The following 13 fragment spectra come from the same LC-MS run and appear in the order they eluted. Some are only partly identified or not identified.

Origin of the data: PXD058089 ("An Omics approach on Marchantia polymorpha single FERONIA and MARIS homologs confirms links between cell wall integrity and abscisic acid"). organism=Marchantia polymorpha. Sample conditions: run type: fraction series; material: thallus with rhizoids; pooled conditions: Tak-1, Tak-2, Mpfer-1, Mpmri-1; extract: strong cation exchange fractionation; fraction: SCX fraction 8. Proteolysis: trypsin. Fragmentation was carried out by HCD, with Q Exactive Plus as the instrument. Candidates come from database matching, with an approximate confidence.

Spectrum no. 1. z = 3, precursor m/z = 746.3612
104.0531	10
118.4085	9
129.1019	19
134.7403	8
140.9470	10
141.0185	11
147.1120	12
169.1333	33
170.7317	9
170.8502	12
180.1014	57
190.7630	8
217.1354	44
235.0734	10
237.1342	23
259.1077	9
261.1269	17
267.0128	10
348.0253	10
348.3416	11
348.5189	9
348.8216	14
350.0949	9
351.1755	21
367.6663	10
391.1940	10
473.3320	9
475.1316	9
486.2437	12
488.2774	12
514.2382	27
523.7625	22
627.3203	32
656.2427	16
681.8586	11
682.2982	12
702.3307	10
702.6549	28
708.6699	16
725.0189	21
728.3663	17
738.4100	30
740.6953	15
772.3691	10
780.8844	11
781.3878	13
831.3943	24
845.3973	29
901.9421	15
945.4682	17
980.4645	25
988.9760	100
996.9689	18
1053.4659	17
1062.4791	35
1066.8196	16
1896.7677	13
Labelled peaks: 147.11 [y1], 488.28 [y4], 831.39 [y7], 523.76 [y9^2], 780.88 [y13^2], 845.40 [y14^2], 901.94 [y15^2], 945.47 [y16^2], 988.98 [y17^2], 1062.48 [y18^2], 261.13 [b2], 129.10 [y1-18], 772.37 [y13-17^2], 980.46 [y17-17^2], 740.70 [precursor-17^3], 104.05 [imm(M)], 781.39 [y13^2 isotope]
Peptide call: IM(+15.99)SSIEQKEESKNNDQNVK (prob. 99%)
Matched intensity: 37%
Neutral mass: 2236.062 Da
Residues whose order the peaks leave open: Q7-E10, S11-K12, N13-D15, Q16-V18

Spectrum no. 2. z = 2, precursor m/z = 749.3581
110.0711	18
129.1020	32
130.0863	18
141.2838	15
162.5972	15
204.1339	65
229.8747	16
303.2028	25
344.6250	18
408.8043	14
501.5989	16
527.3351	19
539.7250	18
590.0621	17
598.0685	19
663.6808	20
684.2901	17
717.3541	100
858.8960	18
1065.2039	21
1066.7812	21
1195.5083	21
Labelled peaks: 204.13 [y2], 303.20 [y3], 1195.51 [b11], 129.10 [y1-18], 130.09 [y1-17]
Peptide call: SMEC(+57.02)ISLVGM(+15.99)AVGK (prob. 35%); SM(+15.99)EC(+57.02)ISLVGMAVGK (prob. 25%); none of these (prob. 40%)
The fragments leave the site open.
Neutral mass: 1496.702 Da

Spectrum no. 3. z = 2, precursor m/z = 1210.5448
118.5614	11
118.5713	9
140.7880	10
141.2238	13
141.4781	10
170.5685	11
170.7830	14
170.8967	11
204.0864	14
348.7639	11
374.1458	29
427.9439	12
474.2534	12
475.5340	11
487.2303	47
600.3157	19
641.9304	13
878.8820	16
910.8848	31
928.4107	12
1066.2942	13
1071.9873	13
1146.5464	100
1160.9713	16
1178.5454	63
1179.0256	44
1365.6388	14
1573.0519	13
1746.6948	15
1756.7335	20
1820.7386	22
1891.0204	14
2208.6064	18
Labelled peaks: 1820.74 [y18], 910.88 [y18^2], 374.15 [b3], 487.23 [b4], 600.32 [b5], 1365.64 [b13], 878.88 [y18-64^2]
Peptide call: NVC(+57.02)IIPTSAHGTNPASAAM(+15.99)C(+57.02)GM(+15.99)K (prob. 60%); none of these (prob. 40%)
Neutral mass: 2419.075 Da

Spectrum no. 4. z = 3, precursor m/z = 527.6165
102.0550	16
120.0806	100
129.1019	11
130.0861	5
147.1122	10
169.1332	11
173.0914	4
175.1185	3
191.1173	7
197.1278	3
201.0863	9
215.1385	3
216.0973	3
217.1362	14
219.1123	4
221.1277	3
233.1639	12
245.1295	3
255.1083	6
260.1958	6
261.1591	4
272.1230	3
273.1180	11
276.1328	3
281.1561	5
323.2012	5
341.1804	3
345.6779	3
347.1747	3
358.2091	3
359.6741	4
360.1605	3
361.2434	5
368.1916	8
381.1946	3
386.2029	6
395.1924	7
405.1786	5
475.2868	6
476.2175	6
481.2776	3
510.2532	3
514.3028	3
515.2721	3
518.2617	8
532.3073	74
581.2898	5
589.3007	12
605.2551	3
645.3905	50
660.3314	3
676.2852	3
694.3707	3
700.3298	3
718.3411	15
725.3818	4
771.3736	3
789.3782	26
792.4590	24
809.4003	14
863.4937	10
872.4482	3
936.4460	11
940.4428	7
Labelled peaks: 147.11 [y1], 260.20 [y2], 361.24 [y3], 475.29 [y4], 532.31 [y5], 645.39 [y6], 323.20 [y6^2], 792.46 [y7], 863.49 [y8], 405.18 [b3], 518.26 [b4], 589.30 [b5], 718.34 [b6], 359.67 [b6^2], 789.38 [b7], 395.19 [b7^2], 936.45 [b8], 129.10 [y1-18], 130.09 [y1-17], 341.18 [b3-64], 700.33 [b6-18], 725.38 [b7-64], 771.37 [b7-18], 872.45 [b8-64], 173.09 [internal AE-28], 191.12 [internal AF-28], 197.13 [internal TI-18], 201.09 [internal AE], 215.14 [internal TI], 216.10 [internal NT], 219.11 [internal AF], 233.16 [internal FL-28], 255.11 [internal GNT-18], 261.16 [internal FL], 272.12 [internal AEA], 273.12 [internal GNT], 386.20 [internal LGNT], 102.06 [imm(E)], 120.08 [imm(F)]
Peptide call: M(+15.99)KEIAEAFLGNTIK (prob. 99%)
Matched intensity: 80%
Neutral mass: 1579.828 Da
Residues whose order the peaks leave open: M1-E3

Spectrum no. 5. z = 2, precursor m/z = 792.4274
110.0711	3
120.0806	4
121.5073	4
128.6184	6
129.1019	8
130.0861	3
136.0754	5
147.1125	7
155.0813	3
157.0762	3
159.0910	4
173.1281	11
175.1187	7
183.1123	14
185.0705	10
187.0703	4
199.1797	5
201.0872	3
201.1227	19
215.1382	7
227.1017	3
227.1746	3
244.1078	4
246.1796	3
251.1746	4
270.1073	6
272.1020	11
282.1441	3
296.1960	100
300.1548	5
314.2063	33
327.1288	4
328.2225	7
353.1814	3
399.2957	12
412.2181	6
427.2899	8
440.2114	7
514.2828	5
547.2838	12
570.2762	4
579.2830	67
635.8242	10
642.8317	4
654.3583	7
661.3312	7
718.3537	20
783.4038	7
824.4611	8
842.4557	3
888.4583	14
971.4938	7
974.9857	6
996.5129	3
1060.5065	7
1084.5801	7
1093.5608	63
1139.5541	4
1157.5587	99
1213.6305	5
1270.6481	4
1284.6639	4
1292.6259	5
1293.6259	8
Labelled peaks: 175.12 [y1], 661.33 [y5], 718.35 [y6], 888.46 [y8], 1060.51 [y10], 1157.56 [y11], 579.28 [y11^2], 1270.65 [y12], 635.82 [y12^2], 201.12 [b2], 314.21 [b3], 427.29 [b4], 654.36 [y6-64], 824.46 [y8-64], 996.51 [y10-64], 1093.56 [y11-64], 1139.55 [y11-18], 547.28 [y11-64^2], 570.28 [y11-18^2], 183.11 [b2-18], 296.20 [b3-18], 173.13 [a2], 399.30 [a4], 155.08 [internal PG], 199.18 [internal LL-28], 215.14 [internal TL], 227.10 [internal PE], 227.17 [internal LL], 270.11 [internal PGD], 327.13 [internal PGDG], 328.22 [internal TLL], 440.21 [internal PGDGI]
Peptide call: VTLLPGDGIGPEIM(+15.99)R (prob. 99%)
Matched intensity: 78%
Neutral mass: 1582.840 Da
Residues whose order the peaks leave open: V1-T2, G6-D7, G8-I9, P11-M14

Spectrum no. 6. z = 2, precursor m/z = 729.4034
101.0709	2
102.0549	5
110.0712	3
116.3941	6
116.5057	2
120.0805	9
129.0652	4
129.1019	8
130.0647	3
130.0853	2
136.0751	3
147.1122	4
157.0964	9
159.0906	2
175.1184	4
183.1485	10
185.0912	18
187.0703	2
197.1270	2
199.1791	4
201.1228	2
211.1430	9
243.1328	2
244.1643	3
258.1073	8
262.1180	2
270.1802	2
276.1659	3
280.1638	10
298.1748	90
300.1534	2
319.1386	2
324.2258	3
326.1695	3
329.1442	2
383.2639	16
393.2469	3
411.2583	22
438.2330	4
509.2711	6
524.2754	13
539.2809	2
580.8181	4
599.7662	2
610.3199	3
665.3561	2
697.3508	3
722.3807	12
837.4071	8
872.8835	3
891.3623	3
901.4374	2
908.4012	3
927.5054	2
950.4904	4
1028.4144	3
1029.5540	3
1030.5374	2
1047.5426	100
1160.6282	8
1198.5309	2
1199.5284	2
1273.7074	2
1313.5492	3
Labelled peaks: 147.11 [y1], 438.23 [y4], 509.27 [y5], 665.36 [y7], 722.38 [y8], 837.41 [y9], 950.49 [y10], 1047.54 [y11], 524.28 [y11^2], 1160.63 [y12], 580.82 [y12^2], 1273.71 [y13], 185.09 [b2], 298.17 [b3], 411.26 [b4], 129.10 [y1-18], 130.09 [y1-17], 280.16 [b3-18], 393.25 [b4-18], 157.10 [a2], 270.18 [a3], 383.26 [a4], 183.15 [internal PI-28], 211.14 [internal PI], 324.23 [internal PII], 326.17 [internal PLD], 329.14 [internal DGGV], 539.28 [internal PLDGGV], 120.08 [imm(F)]
Peptide call: SPIIPLDGGVASGFK (prob. 99%)
Matched intensity: 79%
Neutral mass: 1456.792 Da
Residues whose order the peaks leave open: S1-P2, G9-V10, S12-F14
Likely also present: AGELAGFNIDGLHYYC(+57.02)ETR, charge 3, m/z 729.34; its peaks: 129.07 [b2], 175.12 [y1], 258.11 [b3], 276.17 [y2], 891.36 [y6], 1028.41 [y7], 1198.53 [y9], 1313.55 [y10]

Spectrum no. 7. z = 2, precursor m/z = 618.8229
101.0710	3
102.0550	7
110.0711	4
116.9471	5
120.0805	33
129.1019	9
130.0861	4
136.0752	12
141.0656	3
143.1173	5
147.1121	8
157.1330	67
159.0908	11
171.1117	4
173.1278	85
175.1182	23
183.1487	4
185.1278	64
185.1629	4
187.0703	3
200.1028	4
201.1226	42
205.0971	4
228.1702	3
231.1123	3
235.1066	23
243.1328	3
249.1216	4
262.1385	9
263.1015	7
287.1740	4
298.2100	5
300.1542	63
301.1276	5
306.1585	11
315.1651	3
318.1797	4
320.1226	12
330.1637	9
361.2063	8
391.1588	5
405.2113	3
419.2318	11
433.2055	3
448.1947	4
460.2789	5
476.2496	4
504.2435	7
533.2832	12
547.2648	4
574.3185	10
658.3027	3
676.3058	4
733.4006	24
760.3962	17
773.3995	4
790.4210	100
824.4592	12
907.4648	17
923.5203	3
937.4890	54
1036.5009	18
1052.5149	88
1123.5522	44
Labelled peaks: 175.12 [y1], 306.16 [y2], 533.28 [y4], 733.40 [y6], 790.42 [y7], 937.49 [y8], 1052.51 [y9], 1123.55 [y10], 185.13 [b2], 300.15 [b3], 504.24 [b5], 773.40 [y7-17], 157.13 [a2], 476.25 [a5], 143.12 [internal GL-28], 171.11 [internal GL], 173.13 [internal LS-28], 187.07 [internal AD], 201.12 [internal LS], 205.10 [internal FG], 235.11 [internal DF-28], 263.10 [internal DF], 315.17 [internal LSN], 318.18 [internal FGL], 320.12 [internal DFG], 391.16 [internal ADFG], 405.21 [internal FGLS], 433.21 [internal DFGL], 120.08 [imm(F)]
Peptide call: IADFGLSNIMR (prob. 99%)
Matched intensity: 77%
Neutral mass: 1235.631 Da
Residues whose order the peaks leave open: L6-S7, N8-I9

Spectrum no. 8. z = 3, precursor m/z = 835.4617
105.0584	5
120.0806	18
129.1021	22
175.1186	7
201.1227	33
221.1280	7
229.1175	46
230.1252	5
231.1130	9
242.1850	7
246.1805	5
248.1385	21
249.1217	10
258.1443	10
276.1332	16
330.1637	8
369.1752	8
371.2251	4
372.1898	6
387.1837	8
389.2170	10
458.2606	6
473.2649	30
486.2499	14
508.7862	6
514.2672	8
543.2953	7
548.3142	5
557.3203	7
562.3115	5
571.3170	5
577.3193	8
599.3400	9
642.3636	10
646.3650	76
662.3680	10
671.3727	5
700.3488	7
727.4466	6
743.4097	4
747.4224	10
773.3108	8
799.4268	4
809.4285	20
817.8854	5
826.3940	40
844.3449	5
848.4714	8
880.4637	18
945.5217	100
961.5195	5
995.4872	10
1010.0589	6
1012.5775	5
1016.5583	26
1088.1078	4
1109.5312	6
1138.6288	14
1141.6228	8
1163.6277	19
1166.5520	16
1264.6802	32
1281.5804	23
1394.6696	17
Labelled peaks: 246.18 [y2], 577.32 [y5], 747.42 [y7], 848.47 [y8], 945.52 [y9], 473.26 [y9^2], 1016.56 [y10], 508.79 [y10^2], 1163.63 [y11], 1264.68 [y12], 1010.06 [y19^2], 1088.11 [y21^2], 1138.63 [y22^2], 229.12 [b2], 330.16 [b3], 387.18 [b4], 486.25 [b5], 599.34 [b6], 1141.62 [b11], 571.32 [b11^2], 671.37 [b13^2], 129.10 [y1-18], 458.26 [y4-18], 230.13 [y4-17^2], 880.46 [y17-18^2], 369.18 [b4-18], 562.31 [b11-18^2], 662.37 [b13-18^2], 201.12 [a2], 221.13 [internal TF-28], 231.11 [internal TF-18], 242.19 [internal IK], 249.12 [internal TF], 258.14 [internal TGV], 371.23 [internal TGVI], 514.27 [internal PGM(+15.99)LV], 120.08 [imm(F)]
Peptide call: VETGVIKPGM(+15.99)LVTFAPTGLTTEVK (prob. 99%)
Matched intensity: 61%
Neutral mass: 2503.363 Da
Residues whose order the peaks leave open: V1-E2, K7-L11, G18-L19, T20-E22, V23-K24
Likely also present: QFLDGNDAYPFNIR, charge 2, m/z 835.40; its peaks: 175.12 [y1], 276.13 [b2], 389.22 [b3], 646.37 [y5], 809.43 [y6], 995.49 [y8], 1109.53 [y9], 1166.55 [y10], 1281.58 [y11], 1394.67 [y12]

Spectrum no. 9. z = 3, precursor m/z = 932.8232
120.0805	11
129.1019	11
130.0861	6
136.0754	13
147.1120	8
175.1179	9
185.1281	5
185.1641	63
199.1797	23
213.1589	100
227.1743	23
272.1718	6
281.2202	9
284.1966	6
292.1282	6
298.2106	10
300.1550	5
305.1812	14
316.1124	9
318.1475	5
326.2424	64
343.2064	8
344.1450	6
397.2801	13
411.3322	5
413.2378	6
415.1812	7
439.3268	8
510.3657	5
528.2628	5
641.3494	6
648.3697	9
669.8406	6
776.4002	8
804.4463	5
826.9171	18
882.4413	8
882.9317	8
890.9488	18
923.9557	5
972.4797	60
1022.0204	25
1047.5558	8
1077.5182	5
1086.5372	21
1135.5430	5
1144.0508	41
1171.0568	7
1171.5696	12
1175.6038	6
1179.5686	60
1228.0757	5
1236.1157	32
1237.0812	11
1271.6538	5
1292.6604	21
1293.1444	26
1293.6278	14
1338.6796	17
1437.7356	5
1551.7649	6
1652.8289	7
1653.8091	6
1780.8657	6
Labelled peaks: 147.11 [y1], 305.18 [y3], 648.37 [y6], 1047.56 [y9], 1175.60 [y10], 1338.68 [y11], 669.84 [y11^2], 1437.74 [y12], 1551.76 [y13], 776.40 [y13^2], 1652.83 [y14], 826.92 [y14^2], 890.95 [y15^2], 972.48 [y16^2], 1022.02 [y17^2], 1086.54 [y18^2], 1144.05 [y19^2], 1179.57 [y20^2], 1236.12 [y21^2], 1292.66 [y22^2], 213.16 [b2], 326.24 [b3], 439.33 [b4], 510.37 [b5], 129.10 [y1-18], 130.09 [y1-17], 882.44 [y15-17^2], 1077.52 [y18-18^2], 1135.54 [y19-17^2], 1171.06 [y20-17^2], 185.16 [a2], 411.33 [a4], 185.13 [internal LA], 199.18 [internal LL-28], 227.17 [internal LL], 292.13 [internal YQ], 298.21 [internal LLA], 300.16 [internal LAD], 316.11 [internal ADE], 344.15 [internal DEV], 397.28 [internal VLLA], 413.24 [internal LLAD], 415.18 [internal ADEV], 120.08 [imm(F)], 136.08 [imm(Y)]
Peptide call: LVLLADEVYQTNVYQDQRPFVSAK (prob. 99%)
Matched intensity: 84%
Neutral mass: 2795.448 Da
Residues whose order the peaks leave open: L1-V2, D16-R18, P19-V21, S22-A23

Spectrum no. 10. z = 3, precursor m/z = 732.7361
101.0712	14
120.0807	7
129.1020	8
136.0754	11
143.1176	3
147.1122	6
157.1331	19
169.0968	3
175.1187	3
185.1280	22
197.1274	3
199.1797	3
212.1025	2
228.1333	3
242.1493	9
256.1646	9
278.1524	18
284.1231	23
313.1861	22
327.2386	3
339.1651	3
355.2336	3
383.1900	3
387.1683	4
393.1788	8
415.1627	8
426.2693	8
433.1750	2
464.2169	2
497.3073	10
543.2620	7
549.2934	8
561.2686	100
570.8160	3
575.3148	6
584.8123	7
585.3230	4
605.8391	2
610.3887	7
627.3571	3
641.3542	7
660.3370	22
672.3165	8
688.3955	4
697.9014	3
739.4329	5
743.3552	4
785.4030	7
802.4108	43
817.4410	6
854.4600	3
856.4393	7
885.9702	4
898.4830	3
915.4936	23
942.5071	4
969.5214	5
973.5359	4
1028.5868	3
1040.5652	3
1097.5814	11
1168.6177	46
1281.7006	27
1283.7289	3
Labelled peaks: 147.11 [y1], 278.15 [y2], 393.18 [y3], 464.22 [y4], 561.27 [y5], 660.34 [y6], 802.41 [y8], 915.49 [y9], 1028.59 [y10], 885.97 [y17^2], 942.51 [y18^2], 185.13 [b2], 313.19 [b3], 426.27 [b4], 497.31 [b5], 610.39 [b6], 739.43 [b7], 854.46 [b8], 1097.58 [b10], 549.29 [b10^2], 1168.62 [b11], 584.81 [b11^2], 1281.70 [b12], 641.35 [b12^2], 697.90 [b13^2], 129.10 [y1-18], 543.26 [y5-18], 157.13 [a2], 169.10 [internal PA], 197.13 [internal VP], 242.15 [internal LQ], 256.16 [internal LAA], 284.12 [internal PAD], 355.23 [internal LQL], 383.19 [internal VPAD], 415.16 [internal PADM], 101.07 [imm(Q)]
Peptide call: ALQLALEDKDAILAAVPADMK (prob. 99%)
Matched intensity: 82%
Neutral mass: 2195.186 Da
Residues whose order the peaks leave open: A1-L2, K9-D10

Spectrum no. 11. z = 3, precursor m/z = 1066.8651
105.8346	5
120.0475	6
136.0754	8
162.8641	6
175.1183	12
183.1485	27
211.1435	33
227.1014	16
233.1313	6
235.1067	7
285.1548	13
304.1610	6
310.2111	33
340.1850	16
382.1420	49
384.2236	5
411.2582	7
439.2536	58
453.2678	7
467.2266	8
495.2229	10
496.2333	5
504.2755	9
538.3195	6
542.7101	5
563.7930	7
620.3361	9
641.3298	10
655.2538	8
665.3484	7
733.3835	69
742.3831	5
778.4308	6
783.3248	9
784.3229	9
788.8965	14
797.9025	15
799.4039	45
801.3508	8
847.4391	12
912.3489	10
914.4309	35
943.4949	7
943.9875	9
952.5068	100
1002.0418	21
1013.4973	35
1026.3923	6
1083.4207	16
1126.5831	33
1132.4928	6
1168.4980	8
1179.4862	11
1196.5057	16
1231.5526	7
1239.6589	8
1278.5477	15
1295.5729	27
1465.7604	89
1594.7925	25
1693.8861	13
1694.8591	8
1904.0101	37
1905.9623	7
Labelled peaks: 175.12 [y1], 304.16 [y2], 504.28 [y4], 641.33 [y5], 742.38 [y6], 799.40 [y7], 914.43 [y8], 1013.50 [y9], 1126.58 [y10], 563.79 [y10^2], 1239.66 [y11], 620.34 [y11^2], 1465.76 [y13], 733.38 [y13^2], 1594.79 [y14], 797.90 [y14^2], 847.44 [y15^2], 1904.01 [y17], 952.51 [y17^2], 1002.04 [y18^2], 235.11 [b2], 382.14 [b3], 495.22 [b4], 655.25 [b5], 912.35 [b7], 1026.39 [b8], 1083.42 [b9], 1196.51 [b10], 1295.57 [b11], 788.90 [y14-18^2], 943.49 [y17-18^2], 943.99 [y17-17^2], 1179.49 [b10-17], 1278.55 [b11-17], 183.15 [internal PI-28], 211.14 [internal PI], 227.10 [internal EP], 285.15 [internal NGL], 310.21 [internal LVP], 340.19 [internal PEI], 384.22 [internal NGLV], 439.25 [internal PIVE], 453.27 [internal PEIL], 467.23 [internal HSIE], 665.35 [internal PIVEPE], 136.08 [imm(Y)]
Peptide call: YAM(+15.99)IC(+57.02)QENGLVPIVEPEILVDGTHSIER (prob. 99%)
Matched intensity: 89%
Neutral mass: 3197.573 Da
Residues whose order the peaks leave open: Y1-A2, Q6-E7, P12-I13, P16-E17, S25-I26

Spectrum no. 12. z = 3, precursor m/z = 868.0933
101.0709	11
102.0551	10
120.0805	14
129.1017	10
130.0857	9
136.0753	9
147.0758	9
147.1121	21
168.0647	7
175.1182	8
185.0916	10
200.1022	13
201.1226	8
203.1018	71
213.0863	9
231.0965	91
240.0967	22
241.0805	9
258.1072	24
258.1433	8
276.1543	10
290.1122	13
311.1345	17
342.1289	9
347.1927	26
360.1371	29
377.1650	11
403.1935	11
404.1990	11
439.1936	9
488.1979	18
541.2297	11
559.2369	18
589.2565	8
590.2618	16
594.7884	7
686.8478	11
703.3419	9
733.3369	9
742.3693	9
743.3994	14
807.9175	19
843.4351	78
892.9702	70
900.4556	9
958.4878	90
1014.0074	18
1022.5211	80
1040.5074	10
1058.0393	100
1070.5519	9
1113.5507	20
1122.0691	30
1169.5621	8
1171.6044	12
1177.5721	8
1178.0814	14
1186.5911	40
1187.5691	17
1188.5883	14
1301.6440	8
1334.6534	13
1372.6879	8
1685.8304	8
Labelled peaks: 147.11 [y1], 276.15 [y2], 347.19 [y3], 733.34 [y7], 1188.59 [y11], 594.79 [y11^2], 1301.64 [y12], 1372.69 [y13], 686.85 [y13^2], 743.40 [y14^2], 807.92 [y15^2], 843.44 [y16^2], 892.97 [y17^2], 958.49 [y18^2], 1022.52 [y19^2], 1058.04 [y20^2], 1122.07 [y21^2], 1186.59 [y22^2], 231.10 [b2], 360.14 [b3], 488.20 [b4], 559.24 [b5], 129.10 [y1-18], 130.09 [y1-17], 258.14 [y2-18], 1014.01 [y19-17^2], 1113.55 [y21-17^2], 1177.57 [y22-18^2], 1178.08 [y22-17^2], 213.09 [b2-18], 342.13 [b3-18], 541.23 [b5-18], 203.10 [a2], 200.10 [internal QA], 240.10 [internal EQ-18], 258.11 [internal EQ], 101.07 [imm(Q)], 102.06 [imm(E)]
Peptide call: TEEQAQMVAELAIALRDEAADAEK (prob. 99%)
Matched intensity: 79%
Neutral mass: 2601.258 Da
Residues whose order the peaks leave open: T1-E2, A14-D17, E18-D21

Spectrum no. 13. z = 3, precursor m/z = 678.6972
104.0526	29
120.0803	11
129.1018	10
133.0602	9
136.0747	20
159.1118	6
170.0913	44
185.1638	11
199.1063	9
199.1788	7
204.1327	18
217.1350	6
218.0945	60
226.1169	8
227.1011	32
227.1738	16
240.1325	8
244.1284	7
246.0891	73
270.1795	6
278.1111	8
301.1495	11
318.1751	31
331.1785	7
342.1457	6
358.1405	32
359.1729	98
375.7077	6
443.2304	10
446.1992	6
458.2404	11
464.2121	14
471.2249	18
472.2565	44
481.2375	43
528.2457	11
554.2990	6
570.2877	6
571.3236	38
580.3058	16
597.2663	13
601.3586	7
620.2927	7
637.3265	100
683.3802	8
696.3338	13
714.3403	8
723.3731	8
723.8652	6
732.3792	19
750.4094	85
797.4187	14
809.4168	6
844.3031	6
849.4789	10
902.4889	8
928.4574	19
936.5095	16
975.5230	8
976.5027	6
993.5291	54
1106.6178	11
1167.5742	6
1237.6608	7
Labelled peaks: 204.13 [y2], 318.18 [y3], 481.24 [y4], 580.31 [y5], 637.33 [y6], 750.41 [y7], 375.71 [y7^2], 849.48 [y8], 936.51 [y9], 993.53 [y10], 1106.62 [y11], 1237.66 [y12], 732.38 [y14^2], 246.09 [b2], 359.17 [b3], 472.26 [b4], 571.32 [b5], 797.42 [b7], 928.46 [b8], 129.10 [y1-18], 301.15 [y3-17], 464.21 [y4-17], 975.52 [y10-18], 976.50 [y10-17], 723.37 [y14-18^2], 723.87 [y14-17^2], 342.15 [b3-17], 554.30 [b5-17], 1167.57 [b11-18], 218.09 [a2], 331.18 [a3], 199.11 [internal PE-28], 199.18 [internal II-28], 226.12 [internal GSV-18], 227.10 [internal PE], 227.17 [internal II], 244.13 [internal GSV], 270.18 [internal VIG], 278.11 [internal YN], 358.14 [internal PEM], 471.22 [internal PEMI], 528.25 [internal PEMIG], 104.05 [imm(M)], 136.07 [imm(Y)]
Peptide call: NMIIVPEMIGSVIGVYNGK (prob. 99%)
Matched intensity: 84%
Neutral mass: 2033.070 Da
Residues whose order the peaks leave open: N1-M2, P6-E7, G18-K19